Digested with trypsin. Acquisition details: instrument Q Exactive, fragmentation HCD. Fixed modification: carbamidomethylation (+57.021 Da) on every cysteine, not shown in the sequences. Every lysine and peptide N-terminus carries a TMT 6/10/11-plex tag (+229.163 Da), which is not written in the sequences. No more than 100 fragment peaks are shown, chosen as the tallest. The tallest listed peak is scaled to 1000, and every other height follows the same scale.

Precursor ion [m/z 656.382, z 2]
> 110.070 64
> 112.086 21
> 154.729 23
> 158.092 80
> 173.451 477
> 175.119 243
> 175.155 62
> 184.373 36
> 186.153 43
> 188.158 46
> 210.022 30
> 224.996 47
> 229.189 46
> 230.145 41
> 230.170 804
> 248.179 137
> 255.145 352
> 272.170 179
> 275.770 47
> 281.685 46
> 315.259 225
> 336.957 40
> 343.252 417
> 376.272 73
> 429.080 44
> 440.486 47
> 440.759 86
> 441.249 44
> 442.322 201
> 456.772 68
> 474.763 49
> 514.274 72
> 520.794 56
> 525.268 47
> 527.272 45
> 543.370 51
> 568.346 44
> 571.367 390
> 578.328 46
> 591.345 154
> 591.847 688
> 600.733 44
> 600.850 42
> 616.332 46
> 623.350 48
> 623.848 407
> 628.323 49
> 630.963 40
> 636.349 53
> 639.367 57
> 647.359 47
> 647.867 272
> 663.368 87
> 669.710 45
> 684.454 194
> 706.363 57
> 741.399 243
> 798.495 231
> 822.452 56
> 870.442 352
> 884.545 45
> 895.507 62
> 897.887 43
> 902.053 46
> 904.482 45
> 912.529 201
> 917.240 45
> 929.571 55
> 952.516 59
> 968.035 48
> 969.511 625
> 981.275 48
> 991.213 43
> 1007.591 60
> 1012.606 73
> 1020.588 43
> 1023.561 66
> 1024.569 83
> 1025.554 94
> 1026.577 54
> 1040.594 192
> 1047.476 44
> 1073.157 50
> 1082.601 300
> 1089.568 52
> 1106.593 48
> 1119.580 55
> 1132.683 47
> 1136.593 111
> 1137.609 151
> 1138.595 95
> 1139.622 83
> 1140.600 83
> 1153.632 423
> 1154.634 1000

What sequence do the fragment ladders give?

Precursor (2+) at m/z 656.382: neutral mass 1310.749 Da.

y series | from C-terminus | start H2O + H+ (19.018):
y1 175.119: +156.101 = R
y2 272.170: +97.051 = P
y4 514.274: +242.104 = possibly N + Q
y5 628.323: +114.049 = N
y6 741.399: +113.076 = L/I
y7 870.442: +129.043 = E
y8 969.511: +99.069 = V
Step from the last y ion to MH+: 342.25 = L/I with the terminal +229.16

Series: b; read from: N-terminus; start: a proton (1.007):
b1 343.252: +342.245 = L/I with the terminal +229.16
b2 442.322: +99.070 = V
b3 571.367: +129.045 = E
b4 684.454: +113.087 = L/I
b5 798.495: +114.041 = N
b6 912.529: +114.034 = N
b7 1040.594: +128.065 = Q
The last b ion falls 253.15 short of MH+ minus water, which corresponds to possibly P + R

The match is LVEINNQPR (calculated mass 1310.751 Da). The masses do not tell L from I, so that choice is not read from the ladders.

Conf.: 99%
Fragment assignments: {"112.09": "imm R-NH3", "158.09": "y1-NH3", "175.12": "y1", "230.17": "cleaved tag", "255.15": "y2-NH3", "272.17": "y2", "315.26": "a1", "343.25": "b1", "442.32": "b2", "514.27": "y4", "543.37": "a3", "571.37": "b3", "628.32": "y5", "647.87": "parent-NH3 2+", "684.45": "b4", "741.40": "y6", "798.50": "b5", "870.44": "y7", "884.55": "a6", "895.51": "b6-NH3", "912.53": "b6", "969.51": "y8", "1023.56": "b7-NH3", "1024.57": "b7-NH3 iso1", "1040.59": "b7"}